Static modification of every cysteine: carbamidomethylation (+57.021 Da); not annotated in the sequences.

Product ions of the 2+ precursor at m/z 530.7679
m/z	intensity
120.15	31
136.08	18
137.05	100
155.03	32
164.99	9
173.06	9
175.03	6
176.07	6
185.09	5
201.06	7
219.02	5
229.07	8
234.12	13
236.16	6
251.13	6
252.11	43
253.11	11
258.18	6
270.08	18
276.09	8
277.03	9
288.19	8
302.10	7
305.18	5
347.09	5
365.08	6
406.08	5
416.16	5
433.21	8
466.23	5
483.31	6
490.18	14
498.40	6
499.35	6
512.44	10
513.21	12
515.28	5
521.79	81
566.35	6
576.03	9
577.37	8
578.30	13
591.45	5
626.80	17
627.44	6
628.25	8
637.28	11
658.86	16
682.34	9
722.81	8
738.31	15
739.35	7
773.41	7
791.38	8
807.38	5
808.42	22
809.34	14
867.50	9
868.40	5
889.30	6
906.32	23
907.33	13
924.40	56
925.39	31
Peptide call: K[+8.0142]GETFGYDK[+8.0142] (99%)
Modifications: a heavy SILAC label on K1 and a heavy SILAC label on K9
Molecular formula: C35[13C]12H69N7[15N]4O16
Error: +0.4 ppm
Share of listed intensity explained: 62%
Cleavages seen: 8 of 8
Protein: Oligopeptide transporter 1 (OPT1, P40897)
Residues: 789-797
Observed mass: 1059.521 Da
Order not fixed by the main ion series: none
Fragment annotation:
- 120.15: imm. F
- 136.08: imm. Y
- 137.05: y1-H2O+
- 155.03: y1+
- 176.07: b2-H2O+
- 252.11: y2-H2O+
- 270.08: y2+
- 305.18: b3-H2O+
- 406.08: b4-H2O+
- 416.16: y3-NH3+
- 433.21: y3+
- 490.18: y4+
- 521.79: p-H2O++
- 628.25: b6+
- 637.28: y5+
- 738.31: y6+
- 739.35: y6+ M+1
- 773.41: b7-H2O+
- 791.38: b7+
- 867.50: y7+
- 868.40: y7+ M+1
- 889.30: b8-NH3+
- 906.32: b8+
- 924.40: y8+
- 925.39: y8+ M+1

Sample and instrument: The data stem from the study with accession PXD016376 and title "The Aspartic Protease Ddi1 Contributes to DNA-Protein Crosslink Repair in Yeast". Sample source (organism): Saccharomyces cerevisiae. Recorded for this sample: material: chromatin fraction. Protease for the digest: trypsin. The fragmentation method was HCD, and the measurements were made on Orbitrap Fusion. Expect fragment mass errors of up to 0.5 m/z.